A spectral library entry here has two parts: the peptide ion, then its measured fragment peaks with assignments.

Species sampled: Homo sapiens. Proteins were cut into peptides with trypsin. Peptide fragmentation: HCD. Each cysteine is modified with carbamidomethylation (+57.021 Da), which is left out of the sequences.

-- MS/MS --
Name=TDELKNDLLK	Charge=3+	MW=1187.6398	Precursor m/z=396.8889
mass/charge,Relative,annotation
120.0809,88,
129.0523,86,
129.0659,184,
129.0942,50,
129.1025,789,y1-18
130.0867,435,y1-17
147.1131,507,y1
148.0253,687,
171.0765,322,
189.0872,314,a2
199.0716,64,b2-18
215.1391,105,
217.0824,528,b2
237.9904,211,
242.1872,56,y2-18
245.0768,309,int(DE)
260.1980,329,y2
281.9805,223,
295.0122,238,
305.9914,999,
343.1618,179,int(NDL)
346.1233,67,b3
358.1687,61,
365.7263,220,y6^2+
373.2828,207,y3
379.2112,57,
389.0058,68,
422.2682,250,y7^2+
454.2306,61,
471.2540,75,int(LKND)
477.7866,430,y8-18^2+
488.3094,68,y4
535.7813,53,y9-17^2+
544.3062,660,y9^2+
581.6639,53,
582.2952,71,
602.3511,410,y5
715.3243,86,
730.4399,361,y6
843.5392,64,y7
Conf.: near certain, 99%

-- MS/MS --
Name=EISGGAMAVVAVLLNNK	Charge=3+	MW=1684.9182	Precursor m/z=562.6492
mass/charge,Relative,annotation
129.1032,91,y1-18
143.1189,142,int(AV-28)
171.1136,111,int(AV)
197.1288,284,
213.1613,73,int(VL)
215.1403,519,a2
236.1629,78,
244.1297,73,y2-17
261.1563,116,y2
270.1832,112,int(AVV)
273.1193,84,int(SGGA)
312.1577,108,b3-18
322.2583,79,
328.1651,82,
358.1739,99,y3-17
375.1976,683,y3
426.1985,134,b5-18
474.1888,74,
488.2843,931,y4
497.2383,161,b6-18
574.2668,132,
576.9821,87,
597.3431,86,
601.3688,805,y5
604.2451,111,
628.2826,144,b7-18
646.2849,99,b7
699.3112,138,b8-18
700.4406,714,y6
717.3268,371,b8
738.4260,89,
771.4806,999,y7
798.3849,109,b9-18
816.3846,140,b9
870.5386,352,y8
871.5566,122,
902.3614,287,
1041.6344,108,
1042.5740,91,
1207.6940,101,
Conf.: near certain, 99%

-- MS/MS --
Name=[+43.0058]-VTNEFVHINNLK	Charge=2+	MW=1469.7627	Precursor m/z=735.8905
mass/charge,Relative,annotation
143.0813,296,b1
143.1176,405,
147.1126,324,y1
216.0979,236,int(TN)
221.1282,134,
242.1860,381,y2-18
244.0927,222,int(NE)
244.1290,158,b2
260.1964,163,y2
345.1393,352,int(TNE)
358.1712,182,b3
487.2137,417,b4
488.2826,410,y4
563.7426,147,
582.2732,145,
592.3097,146,
601.3691,274,y5
614.3268,234,y10^2+
656.3408,175,y11-17^2+
664.8507,705,y11^2+
714.3866,389,
727.3748,284,parent-17^2+
728.3638,140,
738.4265,999,y6
761.3387,158,
837.4960,585,y7
843.4496,131,
870.4118,134,b7
874.4212,201,
967.5197,194,
968.4987,134,
984.5617,534,y8
1007.5043,128,
1070.5233,133,
1113.6102,235,y9
1119.5780,134,
1211.5978,132,
1227.6445,318,y10
1229.6417,130,
1328.6976,154,y11
Conf.: near certain, 99%

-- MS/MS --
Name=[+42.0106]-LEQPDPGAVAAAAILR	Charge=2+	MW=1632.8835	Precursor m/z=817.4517
mass/charge,Relative,annotation
120.0808,100,
128.1071,296,a1
129.1023,211,
136.0758,77,
147.1130,84,
175.1193,107,y1
185.0924,45,int(PD-28)
200.1398,89,
211.1442,105,
213.0871,103,int(PD)
226.1189,152,int(QP)
233.0955,48,
239.1392,114,
240.0981,47,
257.1499,223,a2
267.1342,170,b2-18
285.1447,297,b2
297.1920,60,
302.1711,105,
323.1347,46,
325.1874,77,int(PGAV)
413.2028,107,b3
472.3246,55,y4
478.1930,61,
505.3115,96,y11^2+
543.3616,63,y5
614.3989,104,y6
666.3765,56,y14-18^2+
666.8766,57,y14-18^2+ 13C
685.4353,241,y7
693.3627,45,
784.5040,158,y8
855.5432,70,y9
912.5626,94,y10
1009.6159,999,y11
1061.5471,46,
1062.5513,60,
1124.6427,76,y12
1221.6959,536,y13
1265.6101,45,
Conf.: near certain, 99%